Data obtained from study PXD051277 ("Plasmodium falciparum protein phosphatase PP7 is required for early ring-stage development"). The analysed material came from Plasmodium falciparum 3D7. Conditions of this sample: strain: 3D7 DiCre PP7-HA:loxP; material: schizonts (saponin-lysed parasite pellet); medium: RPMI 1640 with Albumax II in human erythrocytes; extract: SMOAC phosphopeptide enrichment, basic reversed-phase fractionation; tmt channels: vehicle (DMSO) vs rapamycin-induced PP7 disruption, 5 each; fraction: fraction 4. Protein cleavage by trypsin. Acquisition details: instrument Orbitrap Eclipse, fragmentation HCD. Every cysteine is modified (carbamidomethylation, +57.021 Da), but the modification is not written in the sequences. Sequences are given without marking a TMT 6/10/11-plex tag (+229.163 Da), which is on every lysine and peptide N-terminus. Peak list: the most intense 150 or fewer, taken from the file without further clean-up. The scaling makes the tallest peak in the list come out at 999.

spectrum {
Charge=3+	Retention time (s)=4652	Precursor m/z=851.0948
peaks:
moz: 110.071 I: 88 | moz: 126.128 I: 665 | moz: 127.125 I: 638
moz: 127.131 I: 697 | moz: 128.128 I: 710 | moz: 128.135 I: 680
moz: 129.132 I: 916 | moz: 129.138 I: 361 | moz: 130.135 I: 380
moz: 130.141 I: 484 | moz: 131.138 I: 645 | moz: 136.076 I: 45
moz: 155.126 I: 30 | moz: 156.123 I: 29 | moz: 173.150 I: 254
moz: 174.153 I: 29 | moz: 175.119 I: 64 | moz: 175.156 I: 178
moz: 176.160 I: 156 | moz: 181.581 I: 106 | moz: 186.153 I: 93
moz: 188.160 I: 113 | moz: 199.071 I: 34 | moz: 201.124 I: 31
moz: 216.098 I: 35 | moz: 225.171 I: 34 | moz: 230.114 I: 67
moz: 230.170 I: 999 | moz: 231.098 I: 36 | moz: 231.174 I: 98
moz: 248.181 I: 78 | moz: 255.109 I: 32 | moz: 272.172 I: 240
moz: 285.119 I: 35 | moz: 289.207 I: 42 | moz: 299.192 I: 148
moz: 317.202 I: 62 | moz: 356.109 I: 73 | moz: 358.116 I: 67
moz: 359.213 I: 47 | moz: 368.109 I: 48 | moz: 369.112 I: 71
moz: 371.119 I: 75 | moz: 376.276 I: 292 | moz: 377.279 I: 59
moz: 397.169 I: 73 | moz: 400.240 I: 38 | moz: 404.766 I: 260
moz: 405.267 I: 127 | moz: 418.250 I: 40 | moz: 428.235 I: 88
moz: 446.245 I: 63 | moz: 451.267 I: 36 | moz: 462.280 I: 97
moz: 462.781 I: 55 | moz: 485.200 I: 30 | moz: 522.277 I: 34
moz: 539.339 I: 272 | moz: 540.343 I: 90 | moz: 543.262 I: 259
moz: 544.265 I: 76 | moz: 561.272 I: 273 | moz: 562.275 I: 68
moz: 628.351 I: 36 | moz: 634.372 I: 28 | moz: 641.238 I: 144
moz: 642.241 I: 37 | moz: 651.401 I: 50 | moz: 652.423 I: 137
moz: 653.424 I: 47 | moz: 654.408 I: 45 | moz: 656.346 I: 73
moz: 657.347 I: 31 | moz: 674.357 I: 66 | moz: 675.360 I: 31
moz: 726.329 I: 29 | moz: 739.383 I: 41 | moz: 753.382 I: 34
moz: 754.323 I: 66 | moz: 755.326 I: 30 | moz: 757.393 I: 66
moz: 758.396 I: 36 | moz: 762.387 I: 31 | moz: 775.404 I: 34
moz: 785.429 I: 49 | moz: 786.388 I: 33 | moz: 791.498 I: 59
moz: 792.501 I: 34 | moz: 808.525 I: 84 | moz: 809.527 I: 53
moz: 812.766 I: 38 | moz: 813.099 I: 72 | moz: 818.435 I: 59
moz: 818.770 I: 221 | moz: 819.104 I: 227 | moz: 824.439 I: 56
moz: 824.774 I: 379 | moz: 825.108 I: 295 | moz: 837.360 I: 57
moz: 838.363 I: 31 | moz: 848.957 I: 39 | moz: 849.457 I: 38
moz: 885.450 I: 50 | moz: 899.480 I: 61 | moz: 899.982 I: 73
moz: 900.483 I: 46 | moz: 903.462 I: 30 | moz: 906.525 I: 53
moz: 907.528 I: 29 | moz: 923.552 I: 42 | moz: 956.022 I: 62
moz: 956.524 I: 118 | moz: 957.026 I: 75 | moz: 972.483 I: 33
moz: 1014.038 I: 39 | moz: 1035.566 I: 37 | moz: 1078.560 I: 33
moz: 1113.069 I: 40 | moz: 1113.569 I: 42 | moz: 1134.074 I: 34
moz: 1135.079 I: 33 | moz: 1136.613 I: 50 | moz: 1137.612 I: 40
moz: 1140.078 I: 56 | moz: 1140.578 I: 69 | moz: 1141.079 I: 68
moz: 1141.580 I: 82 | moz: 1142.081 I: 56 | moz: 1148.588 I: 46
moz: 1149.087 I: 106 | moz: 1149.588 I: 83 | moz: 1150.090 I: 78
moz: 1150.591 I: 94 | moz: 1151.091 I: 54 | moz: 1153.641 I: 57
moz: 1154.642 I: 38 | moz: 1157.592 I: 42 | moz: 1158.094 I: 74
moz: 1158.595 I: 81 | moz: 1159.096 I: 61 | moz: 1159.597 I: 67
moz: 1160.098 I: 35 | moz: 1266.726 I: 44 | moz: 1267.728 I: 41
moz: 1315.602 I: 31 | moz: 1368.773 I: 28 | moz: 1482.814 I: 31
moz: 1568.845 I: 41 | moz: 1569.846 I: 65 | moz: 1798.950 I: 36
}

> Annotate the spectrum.
cleaved tag = 230.170, reporter = 129.132, reporter = 128.128, reporter = 127.131, reporter = 128.135, reporter = 126.128, reporter = 131.138, reporter = 127.125, reporter = 130.141, reporter = 130.135, reporter = 129.138, y1 = 376.276, y2 = 539.339, y4^2+ = 404.766, b3-H3PO4 = 543.262, b3 = 641.238, y3 = 652.423, y4^2+ isotope = 405.267, y14^2+ isotope = 956.524, cleaved tag isotope = 231.174, y5^2+ = 462.280, y2 isotope = 540.343, b2-H3PO4 = 428.235, y4 = 808.525, b3-H3PO4 isotope = 544.265, y14^2+ 2nd isotope = 957.026, b4-H3PO4 = 656.346, y13^2+ isotope = 899.982, b1 = 397.169, b5-H3PO4 = 757.393, b4 = 754.323, y11 isotope = 1569.846, y14^2+ = 956.022, y13^2+ = 899.480, prec-H3PO4^3+ = 818.435, y1 isotope = 377.279, y4-NH3 = 791.498, b5-H2O = 837.360, y7 = 1153.641, y5^2+ isotope = 462.781, y5-NH3 = 906.525, y4 isotope = 809.527, b6-H3PO4 = 885.450, y7-NH3 = 1136.613, y3 isotope = 653.424, y13^2+ 2nd isotope = 900.483, imm. Y = 136.076, y8 = 1266.726, y5 = 923.552, y8 isotope = 1267.728, y11 = 1568.845, y7-NH3 isotope = 1137.612, y12^2+ = 848.957, y7 isotope = 1154.642, y12^2+ isotope = 849.457, y6-NH3 = 1035.566, b3 isotope = 642.241, b5-H3PO4 isotope = 758.396, y4-NH3 isotope = 792.501, b7-H3PO4 = 972.483, b5-H2O isotope = 838.363, b4-H3PO4 isotope = 657.347, b4 isotope = 755.326, y5-NH3 isotope = 907.528, a4 = 726.329

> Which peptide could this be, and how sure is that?
S(+79.97)EDITQSNTLTEDRIYK
Chance of being right: 99%

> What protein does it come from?
Pre-mRNA-splicing factor CWC24, putative (PF3D7_1443800, Q8IL33), residues 110 to 126.

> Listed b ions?
b1, b3 and b4.

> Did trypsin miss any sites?
Cleavage was missed after R14, for a total of 1.